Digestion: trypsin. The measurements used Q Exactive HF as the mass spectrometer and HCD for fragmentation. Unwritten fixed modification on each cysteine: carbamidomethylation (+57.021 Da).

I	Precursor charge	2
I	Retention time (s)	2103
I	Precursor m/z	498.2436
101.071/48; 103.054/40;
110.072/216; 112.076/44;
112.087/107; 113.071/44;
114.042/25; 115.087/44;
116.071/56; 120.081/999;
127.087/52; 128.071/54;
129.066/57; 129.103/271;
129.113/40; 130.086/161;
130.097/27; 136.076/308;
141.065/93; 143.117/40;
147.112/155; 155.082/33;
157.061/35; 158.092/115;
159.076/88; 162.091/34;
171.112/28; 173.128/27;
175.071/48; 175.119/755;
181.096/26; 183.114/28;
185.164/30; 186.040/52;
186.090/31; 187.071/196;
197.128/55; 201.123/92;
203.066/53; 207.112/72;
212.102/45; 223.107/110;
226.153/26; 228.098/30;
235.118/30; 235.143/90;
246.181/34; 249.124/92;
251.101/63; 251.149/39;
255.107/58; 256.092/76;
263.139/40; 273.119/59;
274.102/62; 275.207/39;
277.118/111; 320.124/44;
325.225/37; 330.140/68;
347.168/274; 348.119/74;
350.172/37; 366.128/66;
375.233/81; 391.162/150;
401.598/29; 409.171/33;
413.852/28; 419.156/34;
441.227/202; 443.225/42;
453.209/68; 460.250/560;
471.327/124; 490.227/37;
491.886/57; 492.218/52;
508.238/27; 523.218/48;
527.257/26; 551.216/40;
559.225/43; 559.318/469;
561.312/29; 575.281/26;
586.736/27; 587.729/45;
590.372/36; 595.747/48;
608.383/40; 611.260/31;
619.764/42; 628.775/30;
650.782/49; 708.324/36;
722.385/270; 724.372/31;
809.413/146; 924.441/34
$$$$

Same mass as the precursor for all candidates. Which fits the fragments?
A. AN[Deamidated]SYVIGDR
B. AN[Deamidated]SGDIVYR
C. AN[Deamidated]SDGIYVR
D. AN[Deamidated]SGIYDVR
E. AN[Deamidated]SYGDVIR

A, peptide AN[Deamidated]SYVIGDR. The number of matched b and y ions is 9 for A, 6 for B, 6 for C, 6 for D and 7 for E.

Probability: 99%
Annotation:
| m/z | ion |
|---|---|
| 175.119 | y1+ |
| 460.250 | y4+ |
| 559.318 | y5+ |
| 136.076 | immonium Y |
| 347.168 | y3+ |
| 722.385 | y6+ |
| 187.071 | b2+ |
| 809.413 | y7+ |
| 158.092 | y1-NH3+ |
| 112.087 | immonium R-NH3 |
| 159.076 | a2+ |
| 256.092 | b3-H2O+ |
| 348.119 | internal N[Deamidated]SY-H2O |
| 330.140 | y3-NH3+ |
| 366.128 | internal N[Deamidated]SY |
| 274.102 | b3+ |
| 273.119 | y2-NH3+ |
| 443.225 | y4-NH3+ |
| 129.113 | immonium R |
| 350.172 | internal SYV |
| 924.441 | y8+ |
| 419.156 | b4-H2O+ |